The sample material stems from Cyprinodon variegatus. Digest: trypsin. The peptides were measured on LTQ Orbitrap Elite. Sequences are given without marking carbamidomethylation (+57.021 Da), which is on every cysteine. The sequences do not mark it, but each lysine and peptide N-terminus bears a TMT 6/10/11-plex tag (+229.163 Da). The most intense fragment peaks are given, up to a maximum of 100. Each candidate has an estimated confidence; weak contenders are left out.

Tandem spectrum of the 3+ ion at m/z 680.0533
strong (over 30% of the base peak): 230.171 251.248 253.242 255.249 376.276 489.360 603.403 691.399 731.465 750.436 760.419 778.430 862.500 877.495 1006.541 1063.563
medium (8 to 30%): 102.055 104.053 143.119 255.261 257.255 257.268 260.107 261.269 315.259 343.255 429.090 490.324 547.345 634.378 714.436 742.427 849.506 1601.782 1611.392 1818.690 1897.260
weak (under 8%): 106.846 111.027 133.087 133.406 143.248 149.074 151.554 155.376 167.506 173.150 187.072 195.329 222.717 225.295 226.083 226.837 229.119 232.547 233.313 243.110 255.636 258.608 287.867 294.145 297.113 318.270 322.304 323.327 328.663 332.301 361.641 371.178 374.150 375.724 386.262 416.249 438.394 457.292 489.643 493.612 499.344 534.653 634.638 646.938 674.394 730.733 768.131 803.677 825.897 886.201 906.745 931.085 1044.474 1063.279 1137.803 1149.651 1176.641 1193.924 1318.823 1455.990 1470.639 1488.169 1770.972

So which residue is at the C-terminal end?
Lysine [K].

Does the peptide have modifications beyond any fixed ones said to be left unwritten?
No, there is none to report.

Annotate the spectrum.
102.055 is immonium E, 104.053 is immonium M, 187.072 is int(EG), 229.119 is int(VE), 230.171 is tag ion, 243.110 is int(QN), 260.107 is int(MQ), 315.259 is a(1), 343.255 is b(1), 374.150 is int(MQN), 376.276 is y(1), 489.360 is y(2), 490.324 is b(2), 547.345 is b(3), 603.403 is y(3), 634.378 is b(4), 691.399 is b(5), 714.436 is y(4)-NH3, 731.465 is y(4), 750.436 is a(6), 760.419 is b(6)-H2O, 778.430 is b(6), 849.506 is a(7), 862.500 is y(5), 877.495 is b(7), 1006.541 is b(8), 1063.563 is b(9), 1176.641 is b(10)

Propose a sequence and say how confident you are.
{"LFGSGSVEGIMQNLK": "high"}

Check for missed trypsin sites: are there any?
No, none.

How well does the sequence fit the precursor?
Error +2.3 ppm vs. calculated m/z 680.0518.